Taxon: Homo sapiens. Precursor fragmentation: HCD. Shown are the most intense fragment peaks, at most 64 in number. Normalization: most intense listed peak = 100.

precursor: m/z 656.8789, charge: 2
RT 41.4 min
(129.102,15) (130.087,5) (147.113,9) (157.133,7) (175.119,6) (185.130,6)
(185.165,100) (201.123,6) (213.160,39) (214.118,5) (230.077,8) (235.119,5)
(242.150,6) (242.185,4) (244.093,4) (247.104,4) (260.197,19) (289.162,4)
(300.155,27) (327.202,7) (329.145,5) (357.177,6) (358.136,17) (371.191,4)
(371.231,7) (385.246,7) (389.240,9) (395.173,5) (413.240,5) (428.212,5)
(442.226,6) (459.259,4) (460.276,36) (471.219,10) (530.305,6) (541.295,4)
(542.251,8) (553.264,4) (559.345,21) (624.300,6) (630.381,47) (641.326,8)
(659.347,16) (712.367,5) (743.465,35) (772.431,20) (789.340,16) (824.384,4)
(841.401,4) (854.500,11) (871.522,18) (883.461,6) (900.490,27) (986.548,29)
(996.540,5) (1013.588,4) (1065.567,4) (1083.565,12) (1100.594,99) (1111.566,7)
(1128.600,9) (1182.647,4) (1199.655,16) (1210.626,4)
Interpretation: IVNDQLAVAELK - firm, 99%
Modified residues: none
Chemical formula: C58H101N15O19
Precursor error: +2.6 ppm
Explained intensity: 76%
Bonds covered: 11 of 11
Measured neutral mass: 1311.743 Da
Order taken from the database: none
Peak annotations: {"y1-H2O": 129.102, "y1-NH3": 130.087, "y1": 147.113, "int LA-CO": 157.133, "int LA": 185.130, "a2": 185.165, "b2": 213.160, "int VN": 214.118, "int ND": 230.077, "int QL": 242.150, "y2-H2O": 242.185, "int DQ": 244.093, "y2": 260.197, "int VAE": 300.155, "b3": 327.202, "int VND": 329.145, "int DQL": 357.177, "int NDQ": 358.136, "int AVAE": 371.191, "y3-H2O": 371.231, "y3": 389.240, "int VAEL": 413.240, "int DQLA": 428.212, "b4": 442.226, "y4": 460.276, "int NDQL": 471.219, "b5-NH3": 553.264, "y5": 559.345, "y6": 630.381, "y7": 743.465, "y8-NH3": 854.500, "y8": 871.522, "y9": 986.548, "y10-NH3": 1083.565, "y10": 1100.594, "y11": 1199.655}